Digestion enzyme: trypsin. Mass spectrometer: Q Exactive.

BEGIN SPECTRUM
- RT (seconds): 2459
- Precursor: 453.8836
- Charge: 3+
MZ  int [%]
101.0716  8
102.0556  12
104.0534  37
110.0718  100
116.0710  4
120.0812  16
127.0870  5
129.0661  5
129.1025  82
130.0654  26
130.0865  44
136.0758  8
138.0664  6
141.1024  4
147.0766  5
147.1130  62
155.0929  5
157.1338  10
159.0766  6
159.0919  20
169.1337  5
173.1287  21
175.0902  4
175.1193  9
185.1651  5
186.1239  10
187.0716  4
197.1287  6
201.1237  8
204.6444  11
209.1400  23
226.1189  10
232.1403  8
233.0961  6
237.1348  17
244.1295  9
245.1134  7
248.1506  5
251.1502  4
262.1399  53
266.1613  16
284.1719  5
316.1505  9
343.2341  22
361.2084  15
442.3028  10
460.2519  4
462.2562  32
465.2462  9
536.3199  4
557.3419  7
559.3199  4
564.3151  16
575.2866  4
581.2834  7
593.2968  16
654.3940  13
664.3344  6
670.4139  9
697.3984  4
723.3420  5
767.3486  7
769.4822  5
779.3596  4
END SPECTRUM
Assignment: HKWEDAMTVDK
Assignment confidence: 0.99
Error: +0.1 ppm
Neutral mass: 1358.629 Da
Stretches of unproven order: H1-K2, W3-E4
Peak annotations:
102.0556  imm(E)
104.0534  imm(M)
110.0718  imm(H)
129.1025  y1-H2O
130.0865  y1-NH3
147.1130  y1
159.0766  internal DA-CO
159.0919  imm(W)
173.1287  internal TV-CO
187.0716  internal DA
201.1237  internal TV
233.0961  internal MT
244.1295  y2-H2O
245.1134  y2-NH3
248.1506  b2-H2O
262.1399  y2
266.1613  b2
316.1505  internal TVD
361.2084  y3
462.2562  y4
575.2866  y5-H2O
581.2834  b4
593.2968  y5
664.3344  y6
767.3486  b6
779.3596  y7